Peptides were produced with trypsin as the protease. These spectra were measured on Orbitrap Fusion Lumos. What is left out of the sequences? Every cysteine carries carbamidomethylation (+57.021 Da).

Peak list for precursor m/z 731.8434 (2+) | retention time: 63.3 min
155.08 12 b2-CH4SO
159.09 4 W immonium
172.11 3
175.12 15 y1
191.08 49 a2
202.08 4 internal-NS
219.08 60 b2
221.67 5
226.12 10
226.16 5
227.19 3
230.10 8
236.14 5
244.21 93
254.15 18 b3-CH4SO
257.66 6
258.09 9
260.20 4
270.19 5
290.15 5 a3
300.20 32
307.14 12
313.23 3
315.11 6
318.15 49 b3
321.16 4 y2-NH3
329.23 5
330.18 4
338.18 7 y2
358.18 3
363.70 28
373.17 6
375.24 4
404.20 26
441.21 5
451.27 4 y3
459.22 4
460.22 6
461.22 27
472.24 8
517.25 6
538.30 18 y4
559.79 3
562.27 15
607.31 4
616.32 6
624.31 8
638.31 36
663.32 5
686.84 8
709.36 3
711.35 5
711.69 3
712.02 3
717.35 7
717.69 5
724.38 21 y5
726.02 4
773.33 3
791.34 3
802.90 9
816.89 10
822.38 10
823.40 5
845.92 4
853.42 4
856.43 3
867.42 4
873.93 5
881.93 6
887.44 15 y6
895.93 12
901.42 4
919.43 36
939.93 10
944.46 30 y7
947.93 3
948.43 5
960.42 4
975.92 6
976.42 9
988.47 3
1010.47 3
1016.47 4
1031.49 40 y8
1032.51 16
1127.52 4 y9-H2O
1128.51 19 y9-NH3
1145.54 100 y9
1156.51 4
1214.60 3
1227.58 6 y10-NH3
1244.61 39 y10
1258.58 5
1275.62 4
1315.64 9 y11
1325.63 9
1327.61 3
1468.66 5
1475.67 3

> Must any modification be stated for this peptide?
Yes, the peptide is modified: oxidation on M1.

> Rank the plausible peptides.
M(ox)AVNSGYWSLYR (secure)

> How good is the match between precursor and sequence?
Theory gives m/z 731.8428; the error is then +0.8 ppm.

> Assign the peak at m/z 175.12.
The ion observed at m/z 175.12 is y1. It represents the last residue (R), charge 1+.

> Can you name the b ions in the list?
b2 and b3.